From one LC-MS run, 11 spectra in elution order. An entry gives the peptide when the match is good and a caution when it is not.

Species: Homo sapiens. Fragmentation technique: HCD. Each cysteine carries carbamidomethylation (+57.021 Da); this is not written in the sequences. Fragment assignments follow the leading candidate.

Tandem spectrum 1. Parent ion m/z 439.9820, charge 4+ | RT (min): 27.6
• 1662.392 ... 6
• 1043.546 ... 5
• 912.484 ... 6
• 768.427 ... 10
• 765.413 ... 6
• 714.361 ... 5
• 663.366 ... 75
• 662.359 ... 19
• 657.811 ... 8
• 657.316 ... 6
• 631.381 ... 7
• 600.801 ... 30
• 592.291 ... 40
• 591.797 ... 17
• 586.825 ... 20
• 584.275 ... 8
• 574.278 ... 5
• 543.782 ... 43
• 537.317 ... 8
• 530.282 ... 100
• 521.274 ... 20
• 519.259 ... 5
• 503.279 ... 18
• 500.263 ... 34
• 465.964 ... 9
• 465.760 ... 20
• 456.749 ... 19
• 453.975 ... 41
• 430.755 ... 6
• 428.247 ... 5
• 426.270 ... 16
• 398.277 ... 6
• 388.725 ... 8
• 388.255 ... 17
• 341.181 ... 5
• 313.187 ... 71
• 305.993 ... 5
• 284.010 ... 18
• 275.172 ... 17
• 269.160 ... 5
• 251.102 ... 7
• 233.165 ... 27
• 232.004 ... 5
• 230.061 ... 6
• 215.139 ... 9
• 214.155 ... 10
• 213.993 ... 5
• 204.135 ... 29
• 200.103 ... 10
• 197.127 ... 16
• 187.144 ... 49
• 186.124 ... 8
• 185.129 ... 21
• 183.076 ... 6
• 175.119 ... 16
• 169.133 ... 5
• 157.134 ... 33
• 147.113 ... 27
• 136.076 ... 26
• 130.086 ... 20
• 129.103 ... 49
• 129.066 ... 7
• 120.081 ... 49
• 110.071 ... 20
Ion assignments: b3 313.187; y1-H2O 129.103; y11(2+) 543.782; y12-NH3(2+) 592.291; y10(2+) 500.263; a2 157.134; y12(2+) 600.801; y2 204.135; y1 147.113; b2 185.129; y1-NH3 130.086; imm. H 110.071; y9(2+) 456.749; y5 503.279; y3 275.172; y4 388.255; y12-H2O(2+) 591.797; b4 426.270; y7 768.427; AQ internal 200.103; y2-H2O 186.124; y13-NH3(2+) 657.811; y6 631.381; AG internal 129.066; y9 912.484; a4 398.277; y13-H2O(2+) 657.316; y14-NH3(2+) 714.361; KDLA internal 428.247
Putative peptide: LAQLMNSSGSHKDLAGK - very strong, 99%
Theoretical neutral mass: 1755.8938 Da; Protein: COP9 signalosome complex subunit 4 (COPS4, Q9BT78); Observed mass: 1755.899 Da

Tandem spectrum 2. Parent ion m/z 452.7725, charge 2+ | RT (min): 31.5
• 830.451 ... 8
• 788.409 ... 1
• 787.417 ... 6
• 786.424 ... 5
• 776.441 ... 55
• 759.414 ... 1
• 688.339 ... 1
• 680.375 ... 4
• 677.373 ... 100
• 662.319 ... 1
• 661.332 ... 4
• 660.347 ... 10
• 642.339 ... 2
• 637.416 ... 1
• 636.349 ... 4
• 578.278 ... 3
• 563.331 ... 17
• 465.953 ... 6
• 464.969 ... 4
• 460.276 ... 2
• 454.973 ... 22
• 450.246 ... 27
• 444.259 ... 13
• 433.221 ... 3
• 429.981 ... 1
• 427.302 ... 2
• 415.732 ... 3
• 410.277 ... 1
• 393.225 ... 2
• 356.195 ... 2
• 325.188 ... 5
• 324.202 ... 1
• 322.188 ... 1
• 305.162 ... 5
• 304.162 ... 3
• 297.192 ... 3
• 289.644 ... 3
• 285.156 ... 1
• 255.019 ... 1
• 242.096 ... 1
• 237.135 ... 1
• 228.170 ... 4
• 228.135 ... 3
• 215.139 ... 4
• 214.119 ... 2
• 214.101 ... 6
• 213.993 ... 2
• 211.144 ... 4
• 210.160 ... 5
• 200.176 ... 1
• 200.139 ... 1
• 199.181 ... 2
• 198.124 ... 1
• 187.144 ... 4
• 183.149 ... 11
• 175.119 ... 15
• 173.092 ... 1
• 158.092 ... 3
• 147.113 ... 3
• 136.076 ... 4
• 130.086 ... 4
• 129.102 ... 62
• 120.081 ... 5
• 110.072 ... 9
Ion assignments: y6 677.373; y7 776.441; y4 450.246; y5 563.331; y1 175.119; precursor-NH3(2+) 444.259; y6-NH3 660.347; y2-NH3 305.162; b3-NH3 325.188; imm. F 120.081; b2-H2O 210.160; b2 228.170; b2-NH3 211.144; y4-NH3 433.221; NL internal 228.135; y1-NH3 158.092; NLGA internal 356.195; VN internal 214.119; y3 393.225; a2 200.176; b3-H2O 324.202; NLG internal 285.156; NL-CO internal 200.139; y7-NH3 759.414; y2 322.188
Putative peptide: KVNLGAFR - very strong, 99%
Theoretical neutral mass: 903.5290 Da; Protein: COP9 signalosome complex subunit 5 (COPS5, Q92905); Observed mass: 903.530 Da

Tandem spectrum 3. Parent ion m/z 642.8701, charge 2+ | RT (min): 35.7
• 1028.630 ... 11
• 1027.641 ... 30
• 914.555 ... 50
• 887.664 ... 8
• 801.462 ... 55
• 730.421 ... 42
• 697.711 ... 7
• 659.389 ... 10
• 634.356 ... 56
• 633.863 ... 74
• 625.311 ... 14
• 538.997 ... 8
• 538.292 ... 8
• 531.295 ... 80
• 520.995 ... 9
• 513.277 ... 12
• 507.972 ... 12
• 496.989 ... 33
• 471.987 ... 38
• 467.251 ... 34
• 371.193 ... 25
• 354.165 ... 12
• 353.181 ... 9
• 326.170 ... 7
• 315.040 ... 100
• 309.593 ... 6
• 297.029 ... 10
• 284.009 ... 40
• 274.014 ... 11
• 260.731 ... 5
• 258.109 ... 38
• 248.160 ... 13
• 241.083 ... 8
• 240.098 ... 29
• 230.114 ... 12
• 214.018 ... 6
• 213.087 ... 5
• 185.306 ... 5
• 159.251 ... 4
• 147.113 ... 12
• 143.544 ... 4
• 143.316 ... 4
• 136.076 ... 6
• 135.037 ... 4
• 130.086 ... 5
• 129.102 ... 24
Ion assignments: y4 531.295; precursor-H2O(2+) 633.863; precursor-NH3(2+) 634.356; y7 801.462; y8 914.555; y6 730.421; b2 258.109; b4-NH3 467.251; y9 1027.641; b2-H2O 240.098; b3 371.193; y1-H2O 129.102; y2 248.160; b3-NH3 354.165; y1 147.113; a2 230.114; y4-H2O 513.277; y5 659.389; b3-H2O 353.181; b2-NH3 241.083; b5-NH3 538.292; y1-NH3 130.086
Putative peptide: QEILAAKPWTK - very strong, 99%
Theoretical neutral mass: 1283.7238 Da; Protein: COP9 signalosome complex subunit 5 (COPS5, Q92905); Observed mass: 1283.726 Da

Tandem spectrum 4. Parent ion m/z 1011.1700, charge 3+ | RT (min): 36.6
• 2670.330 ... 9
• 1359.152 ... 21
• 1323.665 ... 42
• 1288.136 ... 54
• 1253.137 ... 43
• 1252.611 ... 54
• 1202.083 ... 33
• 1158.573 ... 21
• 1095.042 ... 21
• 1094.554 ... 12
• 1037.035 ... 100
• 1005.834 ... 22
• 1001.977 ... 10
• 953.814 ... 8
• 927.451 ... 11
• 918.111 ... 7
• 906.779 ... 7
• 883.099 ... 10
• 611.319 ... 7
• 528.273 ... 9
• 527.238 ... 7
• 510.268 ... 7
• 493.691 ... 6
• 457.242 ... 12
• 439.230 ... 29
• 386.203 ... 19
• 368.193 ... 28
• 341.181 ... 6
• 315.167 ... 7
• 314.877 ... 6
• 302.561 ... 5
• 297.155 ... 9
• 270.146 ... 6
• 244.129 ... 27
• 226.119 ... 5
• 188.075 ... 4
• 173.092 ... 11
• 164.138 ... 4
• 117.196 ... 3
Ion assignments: y18(2+) 1037.035; y23(2+) 1288.136; y22(2+) 1252.611; y24(2+) 1323.665; y21(2+) 1202.083; b6-H2O 439.230; b5-H2O 368.193; b3 244.129; y25(2+) 1359.152; y20(2+) 1158.573; b5 386.203; b6 457.242; y19(2+) 1094.554; b2 173.092; b4-H2O 297.155; b7 528.273; b8-H2O 611.319; b7-H2O 510.268; b4 315.167; b3-H2O 226.119
Putative peptide: TAAAAAATSQDPEQHLTELREPAPGTNQR - strong, 90%
Theoretical neutral mass: 3030.4755 Da; Protein: COP9 signalosome complex subunit 7a (COPS7A, Q9UBW8); Observed mass: 3030.488 Da

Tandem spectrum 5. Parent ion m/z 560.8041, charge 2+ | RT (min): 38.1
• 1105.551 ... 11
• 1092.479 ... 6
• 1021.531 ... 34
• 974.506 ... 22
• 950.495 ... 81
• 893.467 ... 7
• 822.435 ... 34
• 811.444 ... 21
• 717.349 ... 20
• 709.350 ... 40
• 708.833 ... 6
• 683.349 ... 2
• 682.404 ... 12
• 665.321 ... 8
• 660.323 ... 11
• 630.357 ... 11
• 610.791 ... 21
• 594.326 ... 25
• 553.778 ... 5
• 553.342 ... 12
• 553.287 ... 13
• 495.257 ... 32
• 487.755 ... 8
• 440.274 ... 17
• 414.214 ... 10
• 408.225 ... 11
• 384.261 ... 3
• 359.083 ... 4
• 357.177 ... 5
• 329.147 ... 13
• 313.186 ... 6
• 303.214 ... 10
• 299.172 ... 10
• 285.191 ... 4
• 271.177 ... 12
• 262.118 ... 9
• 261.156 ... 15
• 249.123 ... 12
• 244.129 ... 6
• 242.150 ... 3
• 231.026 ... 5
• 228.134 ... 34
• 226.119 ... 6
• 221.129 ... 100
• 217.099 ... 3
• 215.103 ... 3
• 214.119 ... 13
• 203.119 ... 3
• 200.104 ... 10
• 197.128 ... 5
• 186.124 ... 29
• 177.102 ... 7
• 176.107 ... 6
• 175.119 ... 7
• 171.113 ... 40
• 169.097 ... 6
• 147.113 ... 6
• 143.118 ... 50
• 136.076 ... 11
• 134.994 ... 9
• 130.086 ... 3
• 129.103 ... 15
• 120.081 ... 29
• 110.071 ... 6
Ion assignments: y9 950.495; a2 143.118; b2 171.113; y6 709.350; b3 228.134; y7 822.435; y10 1021.531; y4 495.257; imm. F 120.081; y5 594.326; y2 261.156; y1-H2O 129.103; a4 271.177; y3 408.225; AGA internal 200.104; b4 299.172; FN internal 262.118; y8 893.467; AGAL internal 313.186; y2-NH3 244.129; y1 147.113; GALD internal 357.177; DV internal 215.103; y1-NH3 130.086; GAL internal 242.150
Putative peptide: VAGALDVSFNK - very strong, 99%
Theoretical neutral mass: 1119.5924 Da; Protein: COP9 signalosome complex subunit 8 (COPS8, Q99627); Observed mass: 1119.594 Da
Another precursor seems to contribute: TFNVDMYEEIHRK (3+), giving b2 249.123; y2 303.214; y3 440.274; y5 682.404; y6 811.444; y7 974.506; y8 1105.551

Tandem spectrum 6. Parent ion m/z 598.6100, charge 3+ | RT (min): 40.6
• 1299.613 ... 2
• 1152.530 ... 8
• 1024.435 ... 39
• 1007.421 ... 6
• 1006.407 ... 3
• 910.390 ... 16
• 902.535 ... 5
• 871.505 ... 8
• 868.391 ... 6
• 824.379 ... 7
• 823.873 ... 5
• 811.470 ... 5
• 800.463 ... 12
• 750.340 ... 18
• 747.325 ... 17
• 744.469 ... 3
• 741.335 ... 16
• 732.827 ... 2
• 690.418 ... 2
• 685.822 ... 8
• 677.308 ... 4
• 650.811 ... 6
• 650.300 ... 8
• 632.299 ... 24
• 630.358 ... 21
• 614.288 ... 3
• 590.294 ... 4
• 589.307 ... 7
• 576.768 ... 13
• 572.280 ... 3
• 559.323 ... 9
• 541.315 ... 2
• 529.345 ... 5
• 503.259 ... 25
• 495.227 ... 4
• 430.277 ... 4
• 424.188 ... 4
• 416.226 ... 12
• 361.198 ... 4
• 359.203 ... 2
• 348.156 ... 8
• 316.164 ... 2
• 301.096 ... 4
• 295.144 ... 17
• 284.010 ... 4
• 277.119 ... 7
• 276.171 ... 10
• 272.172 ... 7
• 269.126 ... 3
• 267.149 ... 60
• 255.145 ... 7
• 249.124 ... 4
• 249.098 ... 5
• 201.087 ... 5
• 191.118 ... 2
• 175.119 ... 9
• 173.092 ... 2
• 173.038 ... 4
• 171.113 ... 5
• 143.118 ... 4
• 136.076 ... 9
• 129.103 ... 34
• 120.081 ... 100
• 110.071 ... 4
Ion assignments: imm. F 120.081; a2 267.149; y9 1024.435; y5 503.259; y6 632.299; y13(2+) 750.340; b2 295.144; y7 747.325; y8 910.390; y13-H2O(2+) 741.335; y10(2+) 576.768; y4 416.226; FK internal 276.171; imm. Y 136.076; y1 175.119; y12(2+) 685.822; y11(2+) 650.300; y10 1152.530; FEA internal 348.156; y14(2+)+i 824.379; FE internal 277.119; y2 272.172; y2-NH3 255.145; y14(2+) 823.873; EA internal 201.087; b3 424.188; b4 495.227; FE-CO internal 249.124; y12-NH3(2+) 677.308; y6-H2O 614.288; y3 359.203; EA-CO internal 173.092
Putative peptide: FFEAFKNYDESGSPR - very strong, 99%
Theoretical neutral mass: 1792.8057 Da; Protein: COP9 signalosome complex subunit 2 (COPS2, P61201); Observed mass: 1792.808 Da

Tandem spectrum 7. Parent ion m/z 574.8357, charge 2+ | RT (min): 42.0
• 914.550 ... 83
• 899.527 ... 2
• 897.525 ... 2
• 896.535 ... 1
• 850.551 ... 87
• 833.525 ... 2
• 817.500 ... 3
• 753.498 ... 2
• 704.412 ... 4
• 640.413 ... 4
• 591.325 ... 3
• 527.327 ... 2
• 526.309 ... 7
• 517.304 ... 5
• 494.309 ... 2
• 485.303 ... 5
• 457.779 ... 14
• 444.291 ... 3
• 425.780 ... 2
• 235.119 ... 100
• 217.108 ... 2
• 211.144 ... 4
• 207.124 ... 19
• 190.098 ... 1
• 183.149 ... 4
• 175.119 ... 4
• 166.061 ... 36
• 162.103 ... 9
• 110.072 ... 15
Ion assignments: b2 235.119; y8-CH4SO 850.551; y8 914.550; a2 207.124; imm. H 110.072; y8(2+) 457.779; y9(2+) 526.309; y6 704.412; y1 175.119; PL internal 211.144; y6-CH4SO 640.413; PL-CO internal 183.149; y7 817.500; y4 444.291; y5 591.325; y7-CH4SO 753.498; y5-CH4SO 527.327; y8-NH3 897.525; y9-CH4SO(2+) 494.309; y8-CH4SO(2+) 425.780; b2-H2O 217.108
Putative peptide: PHPLIM(ox)GVIR - very strong, 99%
Theoretical neutral mass: 1147.6536 Da; Protein: COP9 signalosome complex subunit 2 (COPS2, P61201); Observed mass: 1147.657 Da

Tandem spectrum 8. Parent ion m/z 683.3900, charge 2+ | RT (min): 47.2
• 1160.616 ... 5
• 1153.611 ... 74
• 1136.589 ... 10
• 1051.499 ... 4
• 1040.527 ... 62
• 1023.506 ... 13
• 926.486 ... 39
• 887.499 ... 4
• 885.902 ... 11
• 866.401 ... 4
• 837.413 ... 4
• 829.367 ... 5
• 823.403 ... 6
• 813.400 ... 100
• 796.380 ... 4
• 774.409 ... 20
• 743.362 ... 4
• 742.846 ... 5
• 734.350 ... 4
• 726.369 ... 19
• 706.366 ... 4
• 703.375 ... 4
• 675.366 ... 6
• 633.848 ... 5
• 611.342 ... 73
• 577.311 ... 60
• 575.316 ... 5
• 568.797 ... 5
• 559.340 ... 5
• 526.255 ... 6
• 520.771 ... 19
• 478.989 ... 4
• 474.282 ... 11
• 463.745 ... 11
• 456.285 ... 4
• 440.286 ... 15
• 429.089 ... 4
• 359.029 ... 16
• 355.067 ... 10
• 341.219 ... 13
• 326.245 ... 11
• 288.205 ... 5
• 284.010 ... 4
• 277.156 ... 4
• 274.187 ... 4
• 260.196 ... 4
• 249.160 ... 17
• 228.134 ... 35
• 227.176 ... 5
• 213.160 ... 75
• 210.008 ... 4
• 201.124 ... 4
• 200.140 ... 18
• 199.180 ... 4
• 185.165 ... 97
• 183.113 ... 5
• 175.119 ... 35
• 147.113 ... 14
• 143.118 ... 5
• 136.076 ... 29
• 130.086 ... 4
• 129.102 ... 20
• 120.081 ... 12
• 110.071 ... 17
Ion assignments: y6 813.400; a2 185.165; b2 213.160; y9 1153.611; y4 611.342; y8 1040.527; y9(2+) 577.311; y7 926.486; y1 175.119; LN internal 228.134; y5 726.369; y8(2+) 520.771; LN-CO internal 200.140; imm. H 110.071; b4 440.286; y8-NH3 1023.506; ILN internal 341.219; b3 326.245; y3 474.282; y7(2+) 463.745; y9-NH3 1136.589; y2 288.205; y10(2+) 633.848; y9-NH3(2+) 568.797; IL internal 227.176; IS-H2O internal 183.113; IS internal 201.124; y6-NH3 796.380; IL-CO internal 199.180
Putative peptide: VILNISDHWIR - very strong, 99%
Theoretical neutral mass: 1364.7565 Da; Protein: COP9 signalosome complex subunit 6 (COPS6, Q7L5N1); Observed mass: 1364.765 Da

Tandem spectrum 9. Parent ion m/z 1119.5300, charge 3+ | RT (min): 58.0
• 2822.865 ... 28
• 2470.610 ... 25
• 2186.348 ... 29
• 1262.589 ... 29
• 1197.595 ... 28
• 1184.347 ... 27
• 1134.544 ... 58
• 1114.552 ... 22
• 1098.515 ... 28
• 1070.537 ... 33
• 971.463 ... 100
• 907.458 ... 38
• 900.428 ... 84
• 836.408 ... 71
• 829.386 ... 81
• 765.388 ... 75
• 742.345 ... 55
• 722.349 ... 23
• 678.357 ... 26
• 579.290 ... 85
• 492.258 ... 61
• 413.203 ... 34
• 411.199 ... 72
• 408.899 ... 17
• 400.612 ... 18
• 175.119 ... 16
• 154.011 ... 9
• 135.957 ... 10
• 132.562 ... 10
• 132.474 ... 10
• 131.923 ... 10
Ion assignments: y9 971.463; y5 579.290; y8 900.428; y7 829.386; y7-CH4SO 765.388; b4 411.199; y4 492.258; y10 1134.544; y6 742.345; PSLD internal 413.203; y11 1262.589; b10 1098.515; b11 1197.595; y6-CH4SO 678.357; b7 722.349; y1 175.119
Putative peptide: PQNAPDVNYVVENPSLDLEQYAASYSGLM(ox)R - strong, 90%
Theoretical neutral mass: 3355.5667 Da; Protein: COP9 signalosome complex subunit 1 (GPS1, Q13098); Observed mass: 3355.568 Da

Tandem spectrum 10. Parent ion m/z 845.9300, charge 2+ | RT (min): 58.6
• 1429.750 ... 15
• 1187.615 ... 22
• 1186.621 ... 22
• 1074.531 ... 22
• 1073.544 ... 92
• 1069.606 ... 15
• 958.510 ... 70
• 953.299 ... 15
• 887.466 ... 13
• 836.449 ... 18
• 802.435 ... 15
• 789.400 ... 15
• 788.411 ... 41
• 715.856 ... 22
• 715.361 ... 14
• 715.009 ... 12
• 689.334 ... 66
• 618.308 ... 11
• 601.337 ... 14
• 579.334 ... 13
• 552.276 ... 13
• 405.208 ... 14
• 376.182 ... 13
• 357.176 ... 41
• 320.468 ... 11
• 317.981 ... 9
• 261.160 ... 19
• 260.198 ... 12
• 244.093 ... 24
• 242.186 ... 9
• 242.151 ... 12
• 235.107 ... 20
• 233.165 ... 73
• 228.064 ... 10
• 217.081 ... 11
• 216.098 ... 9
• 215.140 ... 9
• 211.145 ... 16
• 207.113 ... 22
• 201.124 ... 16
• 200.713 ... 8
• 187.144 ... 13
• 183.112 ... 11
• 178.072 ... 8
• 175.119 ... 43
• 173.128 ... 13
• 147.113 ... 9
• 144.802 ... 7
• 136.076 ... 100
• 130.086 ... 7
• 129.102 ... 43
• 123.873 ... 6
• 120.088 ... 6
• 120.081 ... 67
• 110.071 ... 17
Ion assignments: y9 1073.544; a2 233.165; y8 958.510; imm. F 120.081; y5 689.334; y1 175.119; y6 788.411; y12(2+) 715.856; y10 1186.621; y10+i 1187.615; b2 261.160; imm. H 110.071; y3 405.208; y4 552.276; b3 376.182; b5 618.308
Putative peptide: FIDQ(deam)IDGIVHFETR - weak, 60%; or FIDQIDGIVHFETR selected as M+1 - weak, 40%
Either deamidation, or the instrument picked a heavier isotope.
Protein: COP9 signalosome complex subunit 4 (COPS4, Q9BT78); Observed mass: 1689.845 Da

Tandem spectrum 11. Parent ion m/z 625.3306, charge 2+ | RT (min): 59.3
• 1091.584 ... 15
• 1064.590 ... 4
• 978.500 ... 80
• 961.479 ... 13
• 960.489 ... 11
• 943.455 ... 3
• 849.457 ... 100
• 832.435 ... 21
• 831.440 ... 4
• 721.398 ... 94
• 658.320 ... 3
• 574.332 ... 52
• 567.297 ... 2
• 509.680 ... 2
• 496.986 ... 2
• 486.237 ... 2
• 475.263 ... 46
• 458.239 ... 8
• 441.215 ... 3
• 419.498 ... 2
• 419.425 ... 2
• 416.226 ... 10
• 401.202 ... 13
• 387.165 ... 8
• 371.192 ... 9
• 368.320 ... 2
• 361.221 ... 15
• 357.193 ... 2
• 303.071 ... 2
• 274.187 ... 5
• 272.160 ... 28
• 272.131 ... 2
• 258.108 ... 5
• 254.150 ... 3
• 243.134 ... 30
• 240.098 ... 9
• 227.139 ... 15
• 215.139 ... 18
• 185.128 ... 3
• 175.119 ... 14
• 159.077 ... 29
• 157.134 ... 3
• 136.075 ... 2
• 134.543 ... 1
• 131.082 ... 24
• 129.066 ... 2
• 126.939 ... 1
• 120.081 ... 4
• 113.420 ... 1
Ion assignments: y7 849.457; y6 721.398; y8 978.500; y5 574.332; y4 475.263; LE internal 243.134; b2 159.077; b3 272.160; a2 131.082; y7-NH3 832.435; LE-CO internal 215.139; y9 1091.584; y3 361.221; y1 175.119; b4 401.202; y8-NH3 961.479; y8-H2O 960.489; y7-H2O(2+) 416.226; EQ-H2O internal 240.098; LEQ internal 371.192; y4-NH3 458.239; EQ internal 258.108; y2 274.187; y7-H2O 831.440; imm. F 120.081; b3-H2O 254.150; AL-CO internal 157.134; b6-H2O 658.320; AL internal 185.128
Putative peptide: SALEQFVNSVR - very strong, 99%
Theoretical neutral mass: 1248.6463 Da; Protein: COP9 signalosome complex subunit 3 (COPS3, Q9UNS2); Observed mass: 1248.647 Da